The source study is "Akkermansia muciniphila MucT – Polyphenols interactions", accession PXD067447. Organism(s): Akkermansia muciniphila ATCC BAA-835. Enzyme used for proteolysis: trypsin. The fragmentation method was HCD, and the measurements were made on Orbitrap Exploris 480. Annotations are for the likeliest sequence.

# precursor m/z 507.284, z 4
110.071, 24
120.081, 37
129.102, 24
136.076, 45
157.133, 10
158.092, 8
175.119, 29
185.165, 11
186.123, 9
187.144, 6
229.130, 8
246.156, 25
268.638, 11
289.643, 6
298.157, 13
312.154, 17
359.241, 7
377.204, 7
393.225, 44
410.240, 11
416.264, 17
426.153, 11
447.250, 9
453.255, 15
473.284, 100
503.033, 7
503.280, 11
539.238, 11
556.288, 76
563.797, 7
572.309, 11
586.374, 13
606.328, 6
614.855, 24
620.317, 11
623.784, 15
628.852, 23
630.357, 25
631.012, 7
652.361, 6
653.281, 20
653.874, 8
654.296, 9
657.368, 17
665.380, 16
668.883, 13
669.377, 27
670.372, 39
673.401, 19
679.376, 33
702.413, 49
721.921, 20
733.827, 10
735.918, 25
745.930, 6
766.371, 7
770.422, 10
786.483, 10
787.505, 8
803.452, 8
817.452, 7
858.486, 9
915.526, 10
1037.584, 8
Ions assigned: 110.071 is immonium H | 120.081 is immonium F | 136.076 is immonium Y | 158.092 is y1-NH3 | 175.119 is y1 | 229.130 is y2-NH3 | 246.156 is y2 | 268.638 is b4^2 | 312.154 is b5^2 | 377.204 is y6-NH3^2 | 393.225 is y3 | 453.255 is b12^3 | 556.288 is y4 | 563.797 is b10-NH3^2 | 572.309 is b10^2 | 628.852 is b11^2 | 630.357 is y16^3 | 669.377 is y5 | 670.372 is b12-H2O^2 | 679.376 is b12^2 | 702.413 is y12^2 | 735.918 is b13^2 | 745.930 is y13^2 | 770.422 is y6 | 817.452 is b14^2 | 1037.584 is y9
First choice: HRQNSPLRPGITLYFAR
P(correct): 99%
Could also be: nothing close
Modifications: none
Molecular formula: C91H144N30O23
Matched intensity: 54%
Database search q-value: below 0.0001
Source protein: Dihydrolipoamide acetyltransferase component of pyruvate dehydrogenase complex (Amuc_0885, B2UQI3)
Position in protein: 245-261
Neutral mass: 2025.107 Da